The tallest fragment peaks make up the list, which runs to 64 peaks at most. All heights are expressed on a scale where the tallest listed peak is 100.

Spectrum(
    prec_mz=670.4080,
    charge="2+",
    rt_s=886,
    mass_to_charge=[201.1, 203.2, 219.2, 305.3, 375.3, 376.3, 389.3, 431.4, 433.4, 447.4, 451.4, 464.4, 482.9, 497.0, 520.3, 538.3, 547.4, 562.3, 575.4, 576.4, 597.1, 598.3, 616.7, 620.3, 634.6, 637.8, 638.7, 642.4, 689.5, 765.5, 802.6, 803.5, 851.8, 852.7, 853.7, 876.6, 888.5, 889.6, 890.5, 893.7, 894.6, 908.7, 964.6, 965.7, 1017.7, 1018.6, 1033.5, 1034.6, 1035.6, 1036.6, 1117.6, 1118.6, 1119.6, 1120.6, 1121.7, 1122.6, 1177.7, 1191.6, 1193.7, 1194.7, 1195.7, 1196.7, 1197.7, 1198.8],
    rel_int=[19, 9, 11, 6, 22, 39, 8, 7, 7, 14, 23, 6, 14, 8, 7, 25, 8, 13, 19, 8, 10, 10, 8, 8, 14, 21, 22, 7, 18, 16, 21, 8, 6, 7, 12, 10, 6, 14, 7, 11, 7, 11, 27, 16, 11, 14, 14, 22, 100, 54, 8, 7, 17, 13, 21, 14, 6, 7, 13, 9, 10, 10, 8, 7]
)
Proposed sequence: [iTRAQ8plex]-AAQNISK[iTRAQ8plex] (99%)
Calculated mass: 1338.8081 Da | Error: -4.9 ppm | Explained intensity: 34% | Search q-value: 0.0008 | Protein: Prohibitin-2 (Phb2, Q5XIH7) | Position in protein: 256-262 | Observed mass: 1338.801 Da
Assigned peaks: 451.4 (y1) | 538.3 (y2) | 765.5 (y4) | 893.7 (y5) | 964.6 (y6) | 482.9 (y6²⁺) | 376.3 (b1) | 447.4 (b2) | 575.4 (b3) | 689.5 (b4) | 802.6 (b5) | 889.6 (b6) | 433.4 (y1-H2O) | 520.3 (y2-H2O) | 876.6 (y5-NH3) | 547.4 (a3) | 576.4 (b3 isotope) | 803.5 (b5 isotope) | 890.5 (b6 isotope) | 894.6 (y5 isotope) | 965.7 (y6 isotope)

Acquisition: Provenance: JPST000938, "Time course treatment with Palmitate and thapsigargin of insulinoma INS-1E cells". The biological source of the sample is Rattus rattus. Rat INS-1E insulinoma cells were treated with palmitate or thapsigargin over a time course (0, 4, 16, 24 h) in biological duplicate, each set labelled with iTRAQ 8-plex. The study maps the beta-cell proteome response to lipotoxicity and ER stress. Digestion enzyme: trypsin. Note that the data were acquired on LTQ Orbitrap Velos with CID fragmentation. Fragment tolerance: 0.5 m/z.